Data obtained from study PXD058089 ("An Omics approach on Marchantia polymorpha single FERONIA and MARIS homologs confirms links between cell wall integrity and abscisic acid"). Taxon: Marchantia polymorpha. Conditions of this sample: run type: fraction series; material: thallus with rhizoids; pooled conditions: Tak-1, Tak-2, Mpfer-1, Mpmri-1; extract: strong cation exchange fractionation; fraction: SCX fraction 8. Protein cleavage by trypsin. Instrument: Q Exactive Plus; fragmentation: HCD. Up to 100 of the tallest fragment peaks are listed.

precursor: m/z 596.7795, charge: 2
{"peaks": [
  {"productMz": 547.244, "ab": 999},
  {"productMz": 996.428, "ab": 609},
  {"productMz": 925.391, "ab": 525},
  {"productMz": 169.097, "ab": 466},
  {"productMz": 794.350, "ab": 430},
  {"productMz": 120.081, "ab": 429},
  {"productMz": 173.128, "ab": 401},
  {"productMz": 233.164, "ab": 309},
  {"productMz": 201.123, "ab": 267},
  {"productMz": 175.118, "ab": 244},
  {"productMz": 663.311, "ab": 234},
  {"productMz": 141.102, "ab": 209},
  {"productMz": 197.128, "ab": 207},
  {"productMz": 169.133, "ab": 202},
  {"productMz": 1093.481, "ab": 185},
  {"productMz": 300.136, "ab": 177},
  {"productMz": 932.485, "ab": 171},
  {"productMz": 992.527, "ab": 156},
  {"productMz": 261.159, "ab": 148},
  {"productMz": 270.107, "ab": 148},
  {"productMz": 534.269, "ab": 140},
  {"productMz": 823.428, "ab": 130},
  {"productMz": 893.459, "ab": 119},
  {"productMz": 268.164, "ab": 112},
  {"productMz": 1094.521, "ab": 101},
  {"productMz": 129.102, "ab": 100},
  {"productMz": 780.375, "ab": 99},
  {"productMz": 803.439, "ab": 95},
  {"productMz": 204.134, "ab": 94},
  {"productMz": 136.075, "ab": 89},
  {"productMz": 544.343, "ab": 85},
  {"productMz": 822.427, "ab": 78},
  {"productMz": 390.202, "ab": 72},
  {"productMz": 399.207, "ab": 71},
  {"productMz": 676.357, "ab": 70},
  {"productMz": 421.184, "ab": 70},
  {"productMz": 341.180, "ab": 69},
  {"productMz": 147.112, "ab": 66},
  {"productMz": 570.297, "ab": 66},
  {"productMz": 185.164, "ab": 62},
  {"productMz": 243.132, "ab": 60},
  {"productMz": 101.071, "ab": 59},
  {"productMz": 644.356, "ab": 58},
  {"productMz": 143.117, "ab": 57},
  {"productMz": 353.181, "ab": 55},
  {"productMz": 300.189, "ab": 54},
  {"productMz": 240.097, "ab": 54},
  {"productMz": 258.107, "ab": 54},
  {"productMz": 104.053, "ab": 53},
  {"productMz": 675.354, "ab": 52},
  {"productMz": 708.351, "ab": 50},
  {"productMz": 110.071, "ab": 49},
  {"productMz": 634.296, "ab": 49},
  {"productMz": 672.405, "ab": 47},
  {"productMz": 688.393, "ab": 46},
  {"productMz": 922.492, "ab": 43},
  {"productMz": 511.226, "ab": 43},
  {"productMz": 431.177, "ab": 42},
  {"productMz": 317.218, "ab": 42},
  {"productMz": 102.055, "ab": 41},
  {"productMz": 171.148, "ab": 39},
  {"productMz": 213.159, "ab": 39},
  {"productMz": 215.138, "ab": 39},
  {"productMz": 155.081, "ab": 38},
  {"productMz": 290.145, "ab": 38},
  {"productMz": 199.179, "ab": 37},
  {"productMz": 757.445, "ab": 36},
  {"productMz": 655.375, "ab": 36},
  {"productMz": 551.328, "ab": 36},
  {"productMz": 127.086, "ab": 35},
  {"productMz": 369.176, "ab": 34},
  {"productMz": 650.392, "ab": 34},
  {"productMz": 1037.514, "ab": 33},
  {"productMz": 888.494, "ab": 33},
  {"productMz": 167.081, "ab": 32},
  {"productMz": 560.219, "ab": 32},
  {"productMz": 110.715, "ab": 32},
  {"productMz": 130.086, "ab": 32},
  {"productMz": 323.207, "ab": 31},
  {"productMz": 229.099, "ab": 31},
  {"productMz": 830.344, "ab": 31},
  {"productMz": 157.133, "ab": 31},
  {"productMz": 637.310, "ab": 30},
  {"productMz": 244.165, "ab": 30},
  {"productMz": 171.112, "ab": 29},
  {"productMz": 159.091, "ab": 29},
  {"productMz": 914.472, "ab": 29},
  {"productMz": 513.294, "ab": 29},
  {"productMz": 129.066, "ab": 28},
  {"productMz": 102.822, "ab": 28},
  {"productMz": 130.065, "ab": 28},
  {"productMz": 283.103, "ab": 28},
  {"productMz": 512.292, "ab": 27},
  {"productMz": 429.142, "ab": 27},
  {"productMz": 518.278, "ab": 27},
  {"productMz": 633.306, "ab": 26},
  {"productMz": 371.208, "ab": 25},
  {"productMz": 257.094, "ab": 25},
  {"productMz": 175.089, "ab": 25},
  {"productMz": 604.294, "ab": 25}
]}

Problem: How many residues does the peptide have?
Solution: Peptide length = 10 residues.

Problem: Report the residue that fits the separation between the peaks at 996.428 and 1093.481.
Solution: Gap 97.053: proline (P), residue mass 97.053.

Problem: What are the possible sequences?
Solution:
1. VPAMMELMDR (firm, 99%)

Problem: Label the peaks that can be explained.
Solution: immonium E 102.055, immonium M 104.053, a2 169.133, y1 175.118, b2 197.128, b3 268.164, y2 290.145, internal PAM 300.136, a4 371.208, b4 399.207, y3 421.184, internal PAMM 431.177, y4 534.269, y9++ 547.244, internal PAMME 560.219, y5 663.311, y6 794.350, y7 925.391, y8 996.428, y9 1093.481

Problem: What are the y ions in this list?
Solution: y1, y2, y3, y4, y5, y6, y7, y8 and y9.

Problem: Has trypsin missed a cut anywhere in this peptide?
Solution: No.

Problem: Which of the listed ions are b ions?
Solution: b2, b3 and b4.